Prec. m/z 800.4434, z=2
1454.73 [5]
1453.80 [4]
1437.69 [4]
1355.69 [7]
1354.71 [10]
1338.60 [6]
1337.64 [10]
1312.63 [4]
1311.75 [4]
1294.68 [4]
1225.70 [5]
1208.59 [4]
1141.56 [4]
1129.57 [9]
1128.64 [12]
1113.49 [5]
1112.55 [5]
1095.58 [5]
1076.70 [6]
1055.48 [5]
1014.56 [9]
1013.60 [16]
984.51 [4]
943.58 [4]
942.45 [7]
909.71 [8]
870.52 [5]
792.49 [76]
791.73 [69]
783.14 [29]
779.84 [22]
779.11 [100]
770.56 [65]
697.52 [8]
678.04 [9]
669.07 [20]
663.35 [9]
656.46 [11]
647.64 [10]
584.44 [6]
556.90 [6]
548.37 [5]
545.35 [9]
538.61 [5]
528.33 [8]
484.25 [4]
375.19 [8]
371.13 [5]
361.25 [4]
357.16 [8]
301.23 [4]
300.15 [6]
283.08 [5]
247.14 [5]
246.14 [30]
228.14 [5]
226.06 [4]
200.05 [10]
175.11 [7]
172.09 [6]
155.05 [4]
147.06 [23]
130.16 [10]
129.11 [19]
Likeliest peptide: QATK(+43.01)DAGRIAGLEVK (likely); (+43.01)-QATKDAGRIAGLEVK (long shot)
Fragment assignments for the leading candidate:
mz,ion
129.11,y1-H2O
147.06,y1
172.09,a2
200.05,b2
228.14,y2-H2O
246.14,y2
283.08,b3-H2O
357.16,y3-H2O
375.19,y3
528.33,y5-NH3
545.35,y5
678.04,b13²⁺
791.73,parent-H2O²⁺
942.45,y9
943.58,y9+i
984.51,b9
1013.60,y10
1014.56,y10+i
1055.48,b10
1095.58,b11-NH3
1112.55,b11
1113.49,b11+i
1128.64,y11
1129.57,y11+i
1208.59,b12-NH3
1225.70,b12
1337.64,b13-NH3
1338.60,b13-NH3+i
1354.71,b13
1355.69,b13+i
1454.73,y14-NH3

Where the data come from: Digestion of the proteins employed trypsin. Fragmentation by HCD; spectra measured on Orbitrap Fusion. Fragment m/z values are accurate only to about 0.5.